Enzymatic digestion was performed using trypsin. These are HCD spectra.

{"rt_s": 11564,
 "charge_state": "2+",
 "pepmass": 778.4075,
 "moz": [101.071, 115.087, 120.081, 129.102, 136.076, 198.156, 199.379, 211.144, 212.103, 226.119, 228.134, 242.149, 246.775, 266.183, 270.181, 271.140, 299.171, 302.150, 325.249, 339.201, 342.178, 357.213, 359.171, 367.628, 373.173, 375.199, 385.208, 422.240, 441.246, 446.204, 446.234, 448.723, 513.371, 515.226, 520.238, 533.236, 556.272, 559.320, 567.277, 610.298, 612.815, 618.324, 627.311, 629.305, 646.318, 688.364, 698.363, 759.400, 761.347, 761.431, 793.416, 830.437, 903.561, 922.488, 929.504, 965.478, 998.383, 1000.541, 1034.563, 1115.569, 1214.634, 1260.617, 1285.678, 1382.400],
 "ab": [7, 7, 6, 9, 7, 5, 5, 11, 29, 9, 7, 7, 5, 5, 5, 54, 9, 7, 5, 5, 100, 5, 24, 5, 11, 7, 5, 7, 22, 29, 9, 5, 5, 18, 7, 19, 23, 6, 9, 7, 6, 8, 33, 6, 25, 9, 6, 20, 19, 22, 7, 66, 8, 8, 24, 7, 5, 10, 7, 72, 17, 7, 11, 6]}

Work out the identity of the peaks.
y3 +AER	375.199
y4 +A	446.234
y5 +L	559.320
y6 +E	688.364
y7 +A	759.400
y8 +A	830.437
y9 +V	929.504
y10 +A	1000.541
y11 +D	1115.569
y12 +V	1214.634
y13 +A	1285.678
b2 +[Carbamyl]-VQ	271.140
b3 +A	342.178
b4 +V	441.246
b5 +D	556.272
b6 +A	627.311
y14-18(2+)	698.363
a1	115.087
int. AVA	242.149
int. QAV	299.171
int. VDAV	385.208
imm Q	101.071

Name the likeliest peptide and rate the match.
[Carbamyl]-VQAVDAVAAELAAER - very strong, 99%

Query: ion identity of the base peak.
It is b3 at m/z 342.178: the first 3 residues (VQA), charge 1+.